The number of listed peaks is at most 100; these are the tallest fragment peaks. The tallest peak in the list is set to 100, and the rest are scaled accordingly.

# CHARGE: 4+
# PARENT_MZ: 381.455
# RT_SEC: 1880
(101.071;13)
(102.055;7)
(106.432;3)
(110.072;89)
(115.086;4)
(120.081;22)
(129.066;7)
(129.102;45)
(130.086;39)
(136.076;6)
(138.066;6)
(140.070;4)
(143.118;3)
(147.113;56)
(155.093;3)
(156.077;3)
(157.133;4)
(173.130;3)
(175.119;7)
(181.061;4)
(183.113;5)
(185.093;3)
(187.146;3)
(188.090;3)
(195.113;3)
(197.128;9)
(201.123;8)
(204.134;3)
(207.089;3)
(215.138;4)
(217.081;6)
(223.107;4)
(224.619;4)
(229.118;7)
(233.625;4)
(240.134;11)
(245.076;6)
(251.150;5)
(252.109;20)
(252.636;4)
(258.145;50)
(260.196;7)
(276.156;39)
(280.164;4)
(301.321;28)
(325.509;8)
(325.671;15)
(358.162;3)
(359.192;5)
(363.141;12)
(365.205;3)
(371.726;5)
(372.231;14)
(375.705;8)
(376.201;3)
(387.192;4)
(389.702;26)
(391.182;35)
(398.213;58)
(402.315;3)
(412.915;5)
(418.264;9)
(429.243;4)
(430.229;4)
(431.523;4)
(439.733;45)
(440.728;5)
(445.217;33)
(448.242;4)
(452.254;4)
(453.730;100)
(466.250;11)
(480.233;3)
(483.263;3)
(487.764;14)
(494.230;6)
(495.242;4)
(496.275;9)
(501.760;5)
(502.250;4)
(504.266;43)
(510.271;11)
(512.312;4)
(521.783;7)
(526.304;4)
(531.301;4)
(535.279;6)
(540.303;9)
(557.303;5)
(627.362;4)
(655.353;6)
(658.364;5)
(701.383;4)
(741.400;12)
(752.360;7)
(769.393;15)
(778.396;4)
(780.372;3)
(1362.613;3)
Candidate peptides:
1. HNEIRQQILDEK (confidence 99%)
Mods: none | Calculated mass: 1521.7900 Da | Bonds covered: 9 of 11 | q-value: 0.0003 | Measured neutral mass: 1521.791 Da
Interpreted peaks: y1 +K = 147.113, y2 +E = 276.156, y3 +D = 391.182, y4 +L = 504.266, y4(2+) = 252.636, b2 +HN = 252.109, b4 +EI = 494.230, b5(2+) +R = 325.671, b6 +Q = 778.396, b6(2+) = 389.702, b7(2+) +Q = 453.730, b8(2+) +I = 510.271, y1-H2O = 129.102, y1-NH3 = 130.086, y2-H2O = 258.145, b3-H2O = 363.141, b7-NH3(2+) = 445.217, b8-NH3(2+) = 501.760, LD-CO internal = 201.123, DE-CO internal = 217.081, LD internal = 229.118, DE internal = 245.076, LDE internal = 358.162, imm(Q) = 101.071, imm(E) = 102.055, imm(H) = 110.072

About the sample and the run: Sample: Mus musculus. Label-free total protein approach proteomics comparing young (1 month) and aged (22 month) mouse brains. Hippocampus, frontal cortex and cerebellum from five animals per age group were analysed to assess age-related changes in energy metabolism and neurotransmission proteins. Sample conditions: strain: C57BL/10J; extract: SDS lysate, MED FASP LysC and trypsin digest. Digestion was done with trypsin. Setup: Q Exactive HF, HCD.